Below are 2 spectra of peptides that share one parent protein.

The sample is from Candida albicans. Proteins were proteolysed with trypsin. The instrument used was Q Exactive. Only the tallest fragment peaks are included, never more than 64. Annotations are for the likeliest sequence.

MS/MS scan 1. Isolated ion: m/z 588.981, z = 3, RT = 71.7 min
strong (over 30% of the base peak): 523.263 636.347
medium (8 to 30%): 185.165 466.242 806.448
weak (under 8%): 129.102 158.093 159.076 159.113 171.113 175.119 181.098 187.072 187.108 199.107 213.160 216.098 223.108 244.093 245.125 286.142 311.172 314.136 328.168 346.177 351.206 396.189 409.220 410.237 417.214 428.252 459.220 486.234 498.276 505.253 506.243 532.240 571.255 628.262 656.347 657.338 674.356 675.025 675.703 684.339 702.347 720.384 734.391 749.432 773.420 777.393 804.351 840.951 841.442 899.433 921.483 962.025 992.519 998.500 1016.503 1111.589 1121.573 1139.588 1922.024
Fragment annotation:
m/z 158.093: y1-NH3
m/z 159.076: internal AN[Deamidated]-CO
m/z 159.113: internal VS-CO
m/z 171.113: internal GL
m/z 175.119: y1
m/z 181.098: internal PT-H2O
m/z 185.165: a2
m/z 187.072: internal AN[Deamidated]
m/z 187.108: internal VS
m/z 199.107: internal PT
m/z 213.160: b2
m/z 216.098: internal SQ
m/z 244.093: internal AN[Deamidated]G
m/z 245.125: y2-NH3
m/z 286.142: internal N[Deamidated]GL
m/z 328.168: internal PTF-H2O
m/z 346.177: internal PTF
m/z 409.220: y3
m/z 410.237: b4-H2O
m/z 417.214: internal PTFA
m/z 428.252: b4
m/z 466.242: y4
m/z 505.253: y5-H2O
m/z 523.263: y5
m/z 532.240: internal PTFAN[Deamidated]
m/z 636.347: y6
m/z 749.432: y7
m/z 773.420: b7
m/z 806.448: y8
m/z 921.483: y9
m/z 992.519: y10
m/z 998.500: b10-H2O
m/z 1016.503: b10
m/z 1111.589: b11-H2O
m/z 1121.573: y11-H2O
m/z 1139.588: y11
Best match: LVSQPTFAN[Deamidated]GLIGGFSR
Confidence in the match: 0.99
Runners-up: none found

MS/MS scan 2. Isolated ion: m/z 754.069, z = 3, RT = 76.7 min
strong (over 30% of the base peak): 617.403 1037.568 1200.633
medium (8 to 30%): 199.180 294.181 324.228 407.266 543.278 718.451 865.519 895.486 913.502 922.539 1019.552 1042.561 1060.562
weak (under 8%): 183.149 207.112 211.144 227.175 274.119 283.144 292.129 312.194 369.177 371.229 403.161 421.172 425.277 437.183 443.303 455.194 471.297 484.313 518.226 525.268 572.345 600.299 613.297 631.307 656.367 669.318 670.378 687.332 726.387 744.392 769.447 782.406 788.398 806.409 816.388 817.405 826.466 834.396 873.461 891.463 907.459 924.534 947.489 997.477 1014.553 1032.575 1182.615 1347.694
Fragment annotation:
m/z 183.149: internal PI-CO
m/z 199.180: a2
m/z 211.144: internal PI
m/z 227.175: b2
m/z 274.119: internal GSF-H2O
m/z 292.129: internal GSF
m/z 294.181: y2
m/z 312.194: internal TPI
m/z 324.228: internal PIL
m/z 371.229: internal LKE
m/z 407.266: y3
m/z 421.172: internal N[Deamidated]GFT
m/z 425.277: internal TPIL
m/z 455.194: internal GSFY
m/z 471.297: internal PILF
m/z 484.313: b4
m/z 617.403: y5
m/z 670.378: b6
m/z 718.451: y6
m/z 769.447: b7
m/z 826.466: b8
m/z 865.519: y7
m/z 895.486: b9-H2O
m/z 913.502: b9
m/z 922.539: y8
m/z 1019.552: y9-H2O
m/z 1032.575: a10
m/z 1037.568: y9
m/z 1042.561: b10-H2O
m/z 1060.562: b10
m/z 1182.615: y10-H2O
m/z 1200.633: y10
m/z 1347.694: y11
Best match: ILKEEGVGSFYN[Deamidated]GFTPILFK
Confidence in the match: 0.99
Runners-up: none found

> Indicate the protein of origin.
Mitochondrial thiamine pyrophosphate carrier 1 (MIR1, Q5AP79).

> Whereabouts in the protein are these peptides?
LVSQPTFANGLIGGFSR (143-159), ILKEEGVGSFYNGFTPILFK (160-179).

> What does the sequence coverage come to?
12% of the protein: 37 of 307 residues.